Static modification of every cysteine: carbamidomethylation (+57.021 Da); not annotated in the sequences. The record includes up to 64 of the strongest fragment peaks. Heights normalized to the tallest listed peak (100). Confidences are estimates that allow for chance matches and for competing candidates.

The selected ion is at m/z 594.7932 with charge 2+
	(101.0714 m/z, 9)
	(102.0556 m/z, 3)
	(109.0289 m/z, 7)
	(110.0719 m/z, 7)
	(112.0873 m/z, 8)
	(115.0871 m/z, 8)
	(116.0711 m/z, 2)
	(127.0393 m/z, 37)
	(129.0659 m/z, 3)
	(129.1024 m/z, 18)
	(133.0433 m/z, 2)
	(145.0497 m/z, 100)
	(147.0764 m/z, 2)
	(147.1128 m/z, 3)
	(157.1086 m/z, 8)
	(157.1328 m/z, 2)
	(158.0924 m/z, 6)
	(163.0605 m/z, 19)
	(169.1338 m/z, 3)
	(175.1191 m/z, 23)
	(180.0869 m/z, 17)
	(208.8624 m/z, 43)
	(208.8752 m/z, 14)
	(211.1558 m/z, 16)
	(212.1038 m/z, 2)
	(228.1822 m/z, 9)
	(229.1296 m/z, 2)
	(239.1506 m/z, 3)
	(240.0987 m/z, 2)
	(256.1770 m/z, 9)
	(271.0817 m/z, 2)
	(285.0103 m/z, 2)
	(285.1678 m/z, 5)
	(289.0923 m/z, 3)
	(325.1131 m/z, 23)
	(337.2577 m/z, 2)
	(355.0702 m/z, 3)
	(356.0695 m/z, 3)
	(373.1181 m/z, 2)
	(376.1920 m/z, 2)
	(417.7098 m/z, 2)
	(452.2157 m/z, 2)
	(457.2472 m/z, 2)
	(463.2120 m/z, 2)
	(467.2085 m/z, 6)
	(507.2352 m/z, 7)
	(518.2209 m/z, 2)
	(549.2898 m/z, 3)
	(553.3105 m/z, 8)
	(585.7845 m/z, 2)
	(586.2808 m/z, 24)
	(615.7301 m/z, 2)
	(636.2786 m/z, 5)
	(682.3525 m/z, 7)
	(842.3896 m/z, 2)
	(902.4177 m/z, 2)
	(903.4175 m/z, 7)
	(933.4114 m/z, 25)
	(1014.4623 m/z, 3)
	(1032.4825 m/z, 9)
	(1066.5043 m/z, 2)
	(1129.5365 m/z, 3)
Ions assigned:
m/z 933.4114: y8
m/z 586.2808: precursor-NH3++
m/z 175.1191: y1
m/z 1032.4825: y9
m/z 228.1822: a2
m/z 256.1770: b2
m/z 112.0873: immonium R-NH3
m/z 157.1086: y1-H2O
m/z 553.3105: b5
m/z 682.3525: b6
m/z 507.2352: y4
m/z 158.0924: y1-NH3
m/z 467.2085: y8++
m/z 636.2786: y5
m/z 239.1506: b2-NH3
m/z 102.0556: immonium E
m/z 1014.4623: b9
m/z 585.7845: precursor-H2O++
m/z 842.3896: b7
m/z 229.1296: y2-NH3
m/z 463.2120: b8-H2O++
m/z 133.0433: immonium C(cam)
Proposed peptides: {"RVPAEECTAR": "99%"}
Modifications: only the fixed ones
Formula: C47H81N17O17S
Theoretical neutral mass: 1187.5717 Da
Precursor error: +0.1 ppm
Cleavages seen: 6 of 9
Observed mass: 1187.572 Da

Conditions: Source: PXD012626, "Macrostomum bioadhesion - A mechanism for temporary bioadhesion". In terms of species, the sample is from Macrostomum lignano. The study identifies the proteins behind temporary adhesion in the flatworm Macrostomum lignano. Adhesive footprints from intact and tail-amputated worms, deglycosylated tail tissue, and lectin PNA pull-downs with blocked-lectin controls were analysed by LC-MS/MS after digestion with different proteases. The sample: strain: DV1; material: tail tissue; extract: deglycosylated. Digestion was done with trypsin. The instrument was Q Exactive, and the fragmentation method was HCD.